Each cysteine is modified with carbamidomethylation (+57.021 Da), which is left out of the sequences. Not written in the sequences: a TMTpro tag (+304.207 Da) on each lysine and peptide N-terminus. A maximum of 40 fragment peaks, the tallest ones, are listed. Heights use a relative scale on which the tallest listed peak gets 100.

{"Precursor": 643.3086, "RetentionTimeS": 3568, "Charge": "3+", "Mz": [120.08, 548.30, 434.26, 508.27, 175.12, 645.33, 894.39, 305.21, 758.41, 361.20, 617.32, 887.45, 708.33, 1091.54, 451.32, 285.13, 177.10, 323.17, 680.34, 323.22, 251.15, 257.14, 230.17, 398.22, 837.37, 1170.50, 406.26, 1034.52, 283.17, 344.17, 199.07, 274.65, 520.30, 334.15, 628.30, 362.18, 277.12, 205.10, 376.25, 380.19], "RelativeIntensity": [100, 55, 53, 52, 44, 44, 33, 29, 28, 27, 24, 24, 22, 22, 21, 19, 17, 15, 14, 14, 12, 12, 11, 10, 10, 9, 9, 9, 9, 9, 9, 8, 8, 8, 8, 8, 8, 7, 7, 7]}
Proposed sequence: ENCEGFELHFWR, 0.99
Theoretical neutral mass: 1926.9008 Da
Error: +1.7 ppm
Neutral mass: 1926.904 Da
Order not fixed by the main ion series: none
Peaks accounted for: 120.08 F immonium | 175.12 y1 | 177.10 internal GF-CO | 205.10 internal GF | 251.15 internal LH | 257.14 internal HF-CO | 277.12 internal FE | 285.13 internal HF | 305.21 whole tag | 323.17 y4²⁺ | 334.15 internal FW | 344.17 y2-NH3 | 361.20 y2 | 362.18 internal ELH-H2O | 380.19 internal ELH | 398.22 internal LHF | 406.26 a1 | 434.26 b1 | 508.27 y3 | 520.30 a2 | 548.30 b2 | 628.30 y4-NH3 | 645.33 y4 | 680.34 a3 | 708.33 b3 | 758.41 y5 | 837.37 b4 | 887.45 y6 | 894.39 b5 | 1034.52 y7 | 1091.54 y8 | 1170.50 b7

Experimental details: The sample material stems from Rattus norvegicus. Sample details: material: whole brain. The digesting enzyme was trypsin. How were the spectra acquired? On Orbitrap Fusion, using HCD.